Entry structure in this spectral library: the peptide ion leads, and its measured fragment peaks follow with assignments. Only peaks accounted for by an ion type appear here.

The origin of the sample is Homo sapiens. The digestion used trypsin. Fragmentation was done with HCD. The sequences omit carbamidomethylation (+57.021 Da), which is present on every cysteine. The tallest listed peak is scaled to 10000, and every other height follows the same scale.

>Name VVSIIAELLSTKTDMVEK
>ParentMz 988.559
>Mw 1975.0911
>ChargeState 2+
m/z	RelativeIntensity	Annotation
129.103	1004	y1-H2O+
130.088	990	y1-NH3+
147.114	1633	y1+
171.150	2099	a2+
173.130	784	SI-CO internal
199.146	2652	b2+
201.124	954	SI internal
258.147	2420	y2-H2O+
268.168	4261	b3-H2O+
276.157	3532	y2+
286.179	4069	b3+
314.172	939	IAE internal
314.210	1100	SII internal
371.266	1493	a4+
375.228	1468	y3+
381.253	6341	b4-H2O+
385.247	747	SIIA internal
399.264	4282	b4+
413.280	2114	VSII internal
427.259	746	IIAE internal
494.335	993	b5-H2O+
506.269	3466	y4+
512.355	1991	b5+
565.374	932	b6-H2O+
583.390	1325	b6+
621.298	1106	y5+
694.421	1706	b7-H2O+
712.427	2655	b7+
722.340	2287	y6+
732.888	1344	y13++
789.434	2235	y14++
807.505	1990	b8-H2O+
825.514	2521	b8+
845.972	1074	y15++
850.438	2655	y7+
889.494	4329	y16++
938.597	1347	b9+
951.487	3178	y8+
979.560	1567	prec-H2O++
1038.521	10000	y9+
1151.607	7917	y10+
1264.693	5047	y11+
1393.737	4836	y12+
1464.774	8241	y13+
1470.850	1755	b14+
1577.860	3515	y14+
1601.890	909	b15+
1777.962	789	y16+
$$$$
P(correct): 0.99

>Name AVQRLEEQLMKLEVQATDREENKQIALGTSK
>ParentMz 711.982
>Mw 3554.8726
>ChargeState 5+
m/z	RelativeIntensity	Annotation
101.072	2281	immonium Q
102.056	3406	immonium E
129.102	10000	y1-H2O+
130.087	1313	y1-NH3+
143.118	2347	a2+
147.113	1765	y1+
171.113	1063	b2+
234.145	1266	y2+
374.204	685	y4-H2O+
392.215	2079	y4+
400.237	728	y8-H2O++
477.755	718	b8++
505.299	1925	y5+
576.336	3716	y6+
689.420	2969	y7+
697.400	991	b6+
720.405	907	b12++
784.926	693	b13++
785.427	1000	b13++ M+1
817.484	693	y8+
826.440	1754	b7+
954.502	2137	b8+
1067.588	1426	b9+
1198.626	1917	b10+
$$$$
P(correct): 0.99